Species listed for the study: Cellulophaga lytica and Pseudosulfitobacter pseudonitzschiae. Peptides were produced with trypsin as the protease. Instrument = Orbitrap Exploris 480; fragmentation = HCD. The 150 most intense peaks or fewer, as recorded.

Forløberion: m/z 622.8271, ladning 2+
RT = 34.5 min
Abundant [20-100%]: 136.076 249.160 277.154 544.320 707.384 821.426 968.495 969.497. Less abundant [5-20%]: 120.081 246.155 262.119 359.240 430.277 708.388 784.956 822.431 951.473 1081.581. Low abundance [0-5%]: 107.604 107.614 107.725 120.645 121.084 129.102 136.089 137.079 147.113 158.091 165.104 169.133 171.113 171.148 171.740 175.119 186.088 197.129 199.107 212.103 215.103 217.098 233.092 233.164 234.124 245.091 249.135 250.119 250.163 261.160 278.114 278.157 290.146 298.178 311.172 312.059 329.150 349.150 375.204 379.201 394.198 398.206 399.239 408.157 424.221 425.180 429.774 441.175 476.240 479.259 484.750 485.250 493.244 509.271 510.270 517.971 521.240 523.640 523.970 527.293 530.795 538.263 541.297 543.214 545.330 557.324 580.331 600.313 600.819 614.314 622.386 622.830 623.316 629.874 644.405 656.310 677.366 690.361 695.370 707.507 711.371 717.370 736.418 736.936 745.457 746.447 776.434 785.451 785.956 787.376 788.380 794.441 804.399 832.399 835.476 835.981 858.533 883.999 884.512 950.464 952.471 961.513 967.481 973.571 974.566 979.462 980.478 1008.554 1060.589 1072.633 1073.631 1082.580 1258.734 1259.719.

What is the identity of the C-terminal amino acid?
R (arginine).

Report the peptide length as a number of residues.
Its length is 10 residues.

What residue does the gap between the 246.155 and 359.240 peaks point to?
The gap equals 113.085 and corresponds to leucine or isoleucine (L/I), which has a residue mass of 113.084.

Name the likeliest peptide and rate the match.
#1 YLFNYNALAR: firm

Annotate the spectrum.
175.12 y1+ | 246.16 y2+ | 359.24 y3+ | 430.28 y4+ | 544.32 y5+ | 707.38 y6+ | 821.43 y7+ | 968.50 y8+ | 484.75 y8++ | 1081.58 y9+ | 541.30 y9++ | 277.15 b2+ | 424.22 b3+ | 538.26 b4+ | 158.09 y1-NH3+ | 527.29 y5-NH3+ | 690.36 y6-NH3+ | 804.40 y7-NH3+ | 951.47 y8-NH3+ | 476.24 y8-NH3++ | 521.24 b4-NH3+ | 249.16 a2+ | 510.27 a4+ | 614.31 parent-NH3++ | 186.09 internal NA | 233.16 internal LF-CO | 234.12 internal FN-CO | 250.12 internal NY-CO | 261.16 internal LF | 262.12 internal FN | 278.11 internal NY | 349.15 internal YNA | 375.20 internal LFN | 425.18 internal FNY | 120.08 Imm-F | 136.08 Imm-Y | 121.08 Imm-F isotope | 137.08 Imm-Y isotope | 250.16 a2+ isotope | 278.16 b2+ isotope | 485.25 y8++ isotope | 708.39 y6+ isotope | 822.43 y7+ isotope | 952.47 y8-NH3+ isotope | 969.50 y8+ isotope | 1082.58 y9+ isotope

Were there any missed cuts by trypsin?
There are none.

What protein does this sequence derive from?
Gliding motility-associated lipoprotein GldD (Celly_1024, F0RE91, Cellulophaga lytica), residues 48 to 57.